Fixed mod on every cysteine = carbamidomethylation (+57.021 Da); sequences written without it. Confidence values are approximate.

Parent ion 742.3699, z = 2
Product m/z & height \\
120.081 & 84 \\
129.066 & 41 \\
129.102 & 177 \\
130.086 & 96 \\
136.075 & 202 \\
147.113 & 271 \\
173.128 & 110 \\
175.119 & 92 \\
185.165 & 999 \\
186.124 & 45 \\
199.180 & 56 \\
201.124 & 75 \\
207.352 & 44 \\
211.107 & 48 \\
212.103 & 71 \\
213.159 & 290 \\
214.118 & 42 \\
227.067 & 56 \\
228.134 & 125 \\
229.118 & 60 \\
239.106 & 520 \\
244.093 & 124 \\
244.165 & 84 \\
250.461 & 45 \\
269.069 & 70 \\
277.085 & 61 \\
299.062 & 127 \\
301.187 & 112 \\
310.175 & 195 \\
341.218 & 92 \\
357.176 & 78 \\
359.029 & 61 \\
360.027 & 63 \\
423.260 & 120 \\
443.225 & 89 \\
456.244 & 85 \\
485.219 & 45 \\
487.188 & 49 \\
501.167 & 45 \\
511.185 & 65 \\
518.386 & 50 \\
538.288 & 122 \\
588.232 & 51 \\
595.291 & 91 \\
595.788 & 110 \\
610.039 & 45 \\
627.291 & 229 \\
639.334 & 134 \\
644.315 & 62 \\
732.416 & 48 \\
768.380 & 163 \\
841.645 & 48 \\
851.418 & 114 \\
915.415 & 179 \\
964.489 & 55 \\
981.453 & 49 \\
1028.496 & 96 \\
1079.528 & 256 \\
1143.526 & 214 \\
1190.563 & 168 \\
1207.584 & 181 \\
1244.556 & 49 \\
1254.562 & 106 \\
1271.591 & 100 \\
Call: IVQDLM[Oxidation]ETDLYK - 0.99
Mass error: -1.6 ppm | Intensity explained: 63% | Cleavages seen: 10 of 11 | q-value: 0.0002 | Peptide ends: one end was not made by the enzyme | Residues the ladder does not order: I1-V2
Assignments:
147.113	y1
310.175	y2
423.260	y3
538.288	y4
639.334	y5
768.380	y6
915.415	y7
1028.496	y8
1143.526	y9
1271.591	y10
213.159	b2
341.218	b3
456.244	b4
129.102	y1-H2O
130.086	y1-NH3
851.418	y7-CH4SO
1079.528	y9-CH4SO
1207.584	y10-CH4SO
1254.562	y10-NH3
627.291	y10-H2O++
185.165	a2
201.124	int(DL-CO)
228.134	int(VQ)
229.118	int(DL)
244.093	int(QD)
277.085	int(M[Oxidation]E)
357.176	int(QDL)
136.075	imm Y

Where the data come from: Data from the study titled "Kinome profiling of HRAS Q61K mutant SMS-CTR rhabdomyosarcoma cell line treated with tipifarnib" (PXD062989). Sample origin: Homo sapiens. The sample: strain: SMS-CTR; material: rhabdomyosarcoma cell line; genotype: HRAS Q61K mutant; extract: multiplexed kinase inhibitor bead enrichment. Enzyme: trypsin. The measurements used Q Exactive HF as the mass spectrometer and HCD for fragmentation.